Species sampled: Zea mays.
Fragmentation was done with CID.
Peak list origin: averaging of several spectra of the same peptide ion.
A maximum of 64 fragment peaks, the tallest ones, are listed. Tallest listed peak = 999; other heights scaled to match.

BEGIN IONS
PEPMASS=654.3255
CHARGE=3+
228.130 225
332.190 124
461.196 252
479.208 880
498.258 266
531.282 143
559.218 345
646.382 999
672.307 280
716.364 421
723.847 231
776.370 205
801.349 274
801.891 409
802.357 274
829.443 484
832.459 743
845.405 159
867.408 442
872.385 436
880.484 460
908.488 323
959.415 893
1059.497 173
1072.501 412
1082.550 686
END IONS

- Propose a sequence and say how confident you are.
  1. LNMGVNFLLSAEIDHC[Carbamidomethyl]K: firm, 99%

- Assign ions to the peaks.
  228.130 b(2), 559.218 y(4), 672.307 y(5), 723.847 y(12)++, 776.370 b(7), 801.349 y(6), 801.891 y(14)++, 802.357 y(6) M+1, 867.408 y(15)++, 872.385 y(7), 959.415 y(8), 1072.501 y(9)

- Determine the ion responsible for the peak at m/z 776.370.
  The ion b(7) gives the peak at m/z 776.370; it corresponds to the first 7 residues (LNMGVNF), charge 1+.

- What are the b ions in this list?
  b2 and b7.

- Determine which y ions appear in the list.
  y4, y5, y6, y7, y8, y9, y12, y14 and y15.